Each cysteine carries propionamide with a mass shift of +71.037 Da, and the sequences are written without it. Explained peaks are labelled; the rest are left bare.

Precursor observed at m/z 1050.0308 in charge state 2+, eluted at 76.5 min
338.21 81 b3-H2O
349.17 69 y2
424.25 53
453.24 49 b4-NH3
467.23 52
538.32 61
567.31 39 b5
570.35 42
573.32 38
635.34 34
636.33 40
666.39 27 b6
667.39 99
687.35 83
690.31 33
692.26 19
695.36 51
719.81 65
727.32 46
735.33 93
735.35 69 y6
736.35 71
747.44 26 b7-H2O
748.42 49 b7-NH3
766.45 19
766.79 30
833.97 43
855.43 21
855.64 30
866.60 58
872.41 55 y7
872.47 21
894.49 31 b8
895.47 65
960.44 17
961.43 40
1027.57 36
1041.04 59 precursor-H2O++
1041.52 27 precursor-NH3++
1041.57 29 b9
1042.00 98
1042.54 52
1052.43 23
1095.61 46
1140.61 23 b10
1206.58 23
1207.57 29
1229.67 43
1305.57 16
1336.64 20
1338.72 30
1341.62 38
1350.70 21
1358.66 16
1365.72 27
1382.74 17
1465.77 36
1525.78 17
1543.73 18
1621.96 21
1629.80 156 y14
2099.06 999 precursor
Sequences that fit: {"ELLNPVVEFVSHPSTTCR": 0.99}
Modifications: only the fixed ones
Theoretical neutral mass: 2098.0517 Da
Explained intensity: 49%
Cleavages seen: 9 of 17
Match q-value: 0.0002
From protein: DNA-dependent protein kinase catalytic subunit (PRKDC, P78527)
Location: 2453-2470

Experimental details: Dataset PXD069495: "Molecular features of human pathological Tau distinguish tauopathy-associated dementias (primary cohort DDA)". Sampled organism(s): Homo sapiens. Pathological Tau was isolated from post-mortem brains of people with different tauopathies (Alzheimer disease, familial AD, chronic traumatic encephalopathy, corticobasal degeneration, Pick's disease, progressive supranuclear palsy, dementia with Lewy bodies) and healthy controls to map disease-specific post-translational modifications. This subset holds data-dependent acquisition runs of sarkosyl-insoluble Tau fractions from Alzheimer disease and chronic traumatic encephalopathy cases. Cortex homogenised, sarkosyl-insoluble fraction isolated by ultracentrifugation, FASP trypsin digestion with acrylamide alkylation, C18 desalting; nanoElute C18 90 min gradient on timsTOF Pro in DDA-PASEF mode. Proteolytic enzyme: trypsin. These spectra were measured on timsTOF Pro.